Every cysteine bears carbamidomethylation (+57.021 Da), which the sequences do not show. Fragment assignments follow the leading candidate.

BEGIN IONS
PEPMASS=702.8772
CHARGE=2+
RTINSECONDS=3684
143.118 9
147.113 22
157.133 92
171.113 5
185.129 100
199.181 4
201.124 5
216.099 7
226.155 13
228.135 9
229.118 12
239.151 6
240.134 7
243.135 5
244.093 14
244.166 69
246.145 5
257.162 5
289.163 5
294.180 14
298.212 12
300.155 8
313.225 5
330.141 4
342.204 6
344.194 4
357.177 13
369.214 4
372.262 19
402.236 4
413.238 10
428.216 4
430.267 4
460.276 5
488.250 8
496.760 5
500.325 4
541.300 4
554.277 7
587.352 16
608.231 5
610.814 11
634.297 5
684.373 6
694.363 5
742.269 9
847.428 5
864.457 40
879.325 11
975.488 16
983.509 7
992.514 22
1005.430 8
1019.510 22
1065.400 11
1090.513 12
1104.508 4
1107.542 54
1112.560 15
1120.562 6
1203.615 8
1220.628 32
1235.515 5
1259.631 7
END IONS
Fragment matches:
* 147.113 = y1
* 244.166 = y2
* 372.262 = y3
* 500.325 = y4
* 587.352 = y5
* 864.457 = y7
* 992.514 = y8
* 496.760 = y8 2+
* 1107.542 = y9
* 554.277 = y9 2+
* 1220.628 = y10
* 610.814 = y10 2+
* 185.129 = b2
* 298.212 = b3
* 413.238 = b4
* 541.300 = b5
* 226.155 = y2-H2O
* 684.373 = y6-NH3
* 847.428 = y7-NH3
* 975.488 = y8-NH3
* 488.250 = y8-NH3 2+
* 1090.513 = y9-NH3
* 157.133 = a2
* 694.363 = precursor-NH3 2+
* 201.124 = internal LD-CO
* 216.099 = internal SQ
* 229.118 = internal LD
* 244.093 = internal DQ
* 257.162 = internal QK
* 330.141 = internal NSQ
* 342.204 = internal LLD
* 344.194 = internal SQK
* 357.177 = internal LDQ
Suggested sequence: ALLDQYNSQKPK
Posterior probability: 99%
Modifications: none
Calculated mass: 1403.7409 Da
Explained intensity: 74%
Bond coverage: 9 of 11
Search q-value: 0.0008
From protein: Catalase (Cat, P04762)
Location: 495-506
Taxon: Rattus norvegicus
Observed mass: 1403.740 Da
Residues whose order the peaks leave open: A1-L2, Y6-N7

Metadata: Origin (species): Rattus norvegicus. Experimental condition: strain: Sprague-Dawley; material: liver; treatment: disulfiram; dose: 100 mg/kg body weight; medium: standard diet; time: 12 weeks. Proteins were subjected to digestion with trypsin. Instrument: Q Exactive, HCD.